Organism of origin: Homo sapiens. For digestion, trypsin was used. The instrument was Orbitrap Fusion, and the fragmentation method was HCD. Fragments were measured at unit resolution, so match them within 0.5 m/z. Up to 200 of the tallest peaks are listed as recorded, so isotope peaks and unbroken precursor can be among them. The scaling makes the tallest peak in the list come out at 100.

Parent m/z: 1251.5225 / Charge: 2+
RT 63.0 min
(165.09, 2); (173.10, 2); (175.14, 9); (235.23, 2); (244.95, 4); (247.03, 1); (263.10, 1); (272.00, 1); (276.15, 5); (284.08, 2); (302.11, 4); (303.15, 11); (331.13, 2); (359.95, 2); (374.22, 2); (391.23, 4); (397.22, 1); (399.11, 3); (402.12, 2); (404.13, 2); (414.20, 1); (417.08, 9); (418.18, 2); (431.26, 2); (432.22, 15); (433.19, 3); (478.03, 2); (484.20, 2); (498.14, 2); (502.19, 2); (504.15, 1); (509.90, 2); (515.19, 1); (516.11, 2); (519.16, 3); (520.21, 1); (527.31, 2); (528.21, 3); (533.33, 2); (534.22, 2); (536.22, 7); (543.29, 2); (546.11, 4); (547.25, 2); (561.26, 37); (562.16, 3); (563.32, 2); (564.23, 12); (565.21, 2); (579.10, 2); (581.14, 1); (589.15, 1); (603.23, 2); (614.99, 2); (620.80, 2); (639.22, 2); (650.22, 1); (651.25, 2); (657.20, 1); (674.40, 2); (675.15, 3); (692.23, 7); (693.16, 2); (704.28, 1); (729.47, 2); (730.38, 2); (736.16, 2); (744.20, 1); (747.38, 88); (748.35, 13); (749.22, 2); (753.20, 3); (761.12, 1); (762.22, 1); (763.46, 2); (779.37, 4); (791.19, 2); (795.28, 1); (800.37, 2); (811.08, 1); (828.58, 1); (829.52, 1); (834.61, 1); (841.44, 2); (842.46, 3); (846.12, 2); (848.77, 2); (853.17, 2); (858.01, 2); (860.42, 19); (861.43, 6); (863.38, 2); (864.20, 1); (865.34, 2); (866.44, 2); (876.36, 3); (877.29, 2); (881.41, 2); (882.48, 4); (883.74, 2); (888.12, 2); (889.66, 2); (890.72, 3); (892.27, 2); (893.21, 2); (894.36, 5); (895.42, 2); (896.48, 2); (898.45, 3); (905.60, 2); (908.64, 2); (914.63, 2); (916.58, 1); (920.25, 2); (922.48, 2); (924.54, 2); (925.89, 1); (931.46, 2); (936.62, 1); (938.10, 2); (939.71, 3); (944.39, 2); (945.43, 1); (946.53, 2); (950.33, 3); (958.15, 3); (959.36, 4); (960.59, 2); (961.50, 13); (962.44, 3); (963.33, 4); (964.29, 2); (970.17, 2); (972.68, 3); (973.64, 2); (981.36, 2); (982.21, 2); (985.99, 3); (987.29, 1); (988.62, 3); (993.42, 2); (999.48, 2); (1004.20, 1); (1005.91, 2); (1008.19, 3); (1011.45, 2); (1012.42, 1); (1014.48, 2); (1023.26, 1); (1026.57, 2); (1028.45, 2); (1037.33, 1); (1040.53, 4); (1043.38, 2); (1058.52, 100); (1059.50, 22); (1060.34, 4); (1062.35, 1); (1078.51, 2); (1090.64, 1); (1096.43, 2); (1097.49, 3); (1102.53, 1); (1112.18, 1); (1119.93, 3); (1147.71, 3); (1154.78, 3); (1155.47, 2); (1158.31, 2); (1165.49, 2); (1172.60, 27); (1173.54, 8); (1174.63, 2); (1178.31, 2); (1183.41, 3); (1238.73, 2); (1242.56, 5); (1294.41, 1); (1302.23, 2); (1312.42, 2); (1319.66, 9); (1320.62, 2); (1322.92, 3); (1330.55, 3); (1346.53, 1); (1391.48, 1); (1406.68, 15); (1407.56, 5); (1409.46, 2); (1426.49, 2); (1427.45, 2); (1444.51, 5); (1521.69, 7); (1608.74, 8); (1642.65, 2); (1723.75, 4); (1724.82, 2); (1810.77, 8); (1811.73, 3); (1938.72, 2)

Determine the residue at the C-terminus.
Residue: arginine (R).

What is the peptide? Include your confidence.
GDEDFQSDSDSFNPTLWEEQR, probability 0.99

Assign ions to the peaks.
175.14,y1
303.15,y2
432.22,y3
561.26,y4
747.38,y5
860.42,y6
961.50,y7
1058.52,y8
1172.60,y9
1319.66,y10
1406.68,y11
1521.69,y12
1608.74,y13
1723.75,y14
1810.77,y15
302.11,b3
417.08,b4
564.23,b5
692.23,b6
779.37,b7
894.36,b8
981.36,b9
1183.41,b11
1330.55,b12
1444.51,b13
842.46,y6-H2O
944.39,y7-NH3
1040.53,y8-H2O
284.08,b3-H2O
399.11,b4-H2O
546.11,b5-H2O
675.15,b6-NH3
876.36,b8-H2O
963.33,b9-H2O
1312.42,b12-H2O
1426.49,b13-H2O
1427.45,b13-NH3
536.22,a5
1242.56,prec-H2O^2+
418.18,b4 13C
433.19,y3 13C
562.16,y4 13C
565.21,b5 13C
693.16,b6 13C
748.35,y5 13C
861.43,y6 13C
895.42,b8 13C
945.43,y7-NH3 13C
962.44,y7 13C
1059.50,y8 13C
1173.54,y9 13C
1320.62,y10 13C
1407.56,y11 13C
1724.82,y14 13C
1811.73,y15 13C

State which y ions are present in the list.
y1, y2, y3, y4, y5, y6, y7, y8, y9, y10, y11, y12, y13, y14 and y15.